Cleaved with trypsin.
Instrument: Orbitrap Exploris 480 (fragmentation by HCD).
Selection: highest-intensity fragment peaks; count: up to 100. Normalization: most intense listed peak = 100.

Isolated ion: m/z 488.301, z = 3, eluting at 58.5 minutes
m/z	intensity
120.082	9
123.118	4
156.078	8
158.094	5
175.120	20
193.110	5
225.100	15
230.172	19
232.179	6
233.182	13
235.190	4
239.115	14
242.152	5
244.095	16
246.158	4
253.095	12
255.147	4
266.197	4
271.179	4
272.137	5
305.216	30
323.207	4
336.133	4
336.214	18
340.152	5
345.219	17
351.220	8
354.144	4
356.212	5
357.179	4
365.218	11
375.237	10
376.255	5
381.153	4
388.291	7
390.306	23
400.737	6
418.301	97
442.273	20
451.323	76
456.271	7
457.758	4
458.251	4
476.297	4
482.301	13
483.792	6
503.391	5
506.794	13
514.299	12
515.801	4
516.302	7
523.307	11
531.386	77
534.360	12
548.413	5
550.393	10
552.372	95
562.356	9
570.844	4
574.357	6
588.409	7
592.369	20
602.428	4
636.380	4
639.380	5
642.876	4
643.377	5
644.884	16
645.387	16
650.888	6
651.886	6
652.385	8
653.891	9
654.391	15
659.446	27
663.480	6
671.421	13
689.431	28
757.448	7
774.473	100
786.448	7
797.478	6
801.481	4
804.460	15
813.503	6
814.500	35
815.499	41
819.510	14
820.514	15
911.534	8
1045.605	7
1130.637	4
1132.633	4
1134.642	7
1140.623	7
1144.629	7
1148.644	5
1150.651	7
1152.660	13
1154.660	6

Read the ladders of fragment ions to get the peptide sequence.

The precursor appears at m/z 488.301 with charge 3+; its neutral mass is 1461.881 Da.

The y-ion series, read from the C-terminus, with a start of 19.018 (water plus a proton):
y1 451.323: +432.305 = K(+304.21)
y2 552.372: +101.049 = T
y3 689.431: +137.059 = H
y4 804.460: +115.029 = D
y6 1045.605: +241.145 = maybe L/I + Q; order not shown
Gap from the last y ion to MH+: 417.28 = L/I with the terminal +304.21

From the N-terminus, the b series, with one proton (1.007) as its origin:
b1 418.301: +417.294 = L/I with the terminal +304.21
b2 531.386: +113.085 = L/I
b3 659.446: +128.060 = Q
b4 774.473: +115.027 = D
b5 911.534: +137.061 = H
From the final b ion to the full peptide (MH+, water subtracted): 533.34 = maybe K(+304.21) + T; order not shown

The matched sequence, [TMTpro]-LLQDHTK[TMTpro], has a theoretical mass of 1461.880 Da. The steps do not tell L from I, so the letters chosen there are not shown by the ladders.

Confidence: good
Annotation: b4 at 774.473, b1 at 418.301, y2 at 552.372, b2 at 531.386, y1 at 451.323, cleaved tag at 305.216, y3 at 689.431, b3 at 659.446, a1 at 390.306, y3-H2O(2+) at 336.214, y3(2+) at 345.219, internal QD at 244.095, y4 at 804.460, internal DH-CO at 225.100, internal HT at 239.115, y3-H2O at 671.421, b6(2+) at 506.794, prec-H2O(3+) at 482.301, internal DH at 253.095, y2-H2O at 534.360, y6-H2O(2+) at 514.299, y6(2+) at 523.307, b5 at 911.534, b4-NH3 at 757.448, b5(2+) at 456.271, y6 at 1045.605, y4-H2O at 786.448, internal LQ at 242.152, a2 at 503.391, y5-NH3(2+) at 458.251, internal LQD at 357.179, internal DHT at 354.144, internal QDH at 381.153, internal DHT-H2O at 336.133, y5-H2O(2+) at 457.758